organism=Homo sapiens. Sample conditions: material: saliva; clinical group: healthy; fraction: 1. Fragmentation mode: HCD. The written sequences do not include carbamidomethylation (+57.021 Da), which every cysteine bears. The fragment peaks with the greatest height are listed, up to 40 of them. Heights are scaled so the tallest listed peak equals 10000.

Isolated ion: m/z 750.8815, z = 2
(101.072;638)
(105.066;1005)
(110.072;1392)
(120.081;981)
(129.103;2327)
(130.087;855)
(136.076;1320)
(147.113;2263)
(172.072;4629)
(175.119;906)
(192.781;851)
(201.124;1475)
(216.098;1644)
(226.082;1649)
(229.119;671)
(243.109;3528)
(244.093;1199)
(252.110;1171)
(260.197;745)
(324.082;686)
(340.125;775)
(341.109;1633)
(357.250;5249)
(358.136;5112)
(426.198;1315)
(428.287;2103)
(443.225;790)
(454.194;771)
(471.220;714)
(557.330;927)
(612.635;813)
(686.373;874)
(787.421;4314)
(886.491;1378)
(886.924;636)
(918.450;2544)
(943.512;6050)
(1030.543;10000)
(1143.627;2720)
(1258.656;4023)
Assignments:
1030.543: y10
943.512: y9
357.250: y3
358.136: b4
172.072: b2
787.421: y7
1258.656: y12
243.109: b3
1143.627: y11
129.103: y1-H2O
147.113: y1
428.287: y4
226.082: b3-NH3
341.109: b4-NH3
201.124: LS internal
886.491: y8
244.093: GAD internal
557.330: y5
686.373: y6
130.087: y1-NH3
443.225: a5
340.125: b4-H2O
454.194: b5-NH3
260.197: y2
471.220: b5
229.119: DL internal
Hits: {"NGADLSGVTEEAPLK": 0.99}
Modifications: none
Molecular formula: C63H105N17O25
Monoisotopic mass: 1499.7468 Da
Precursor error: +1.1 ppm
Source protein: Alpha-1-antitrypsin (SERPINA1, P01009)
Organism: Homo sapiens
Measured neutral mass: 1499.748 Da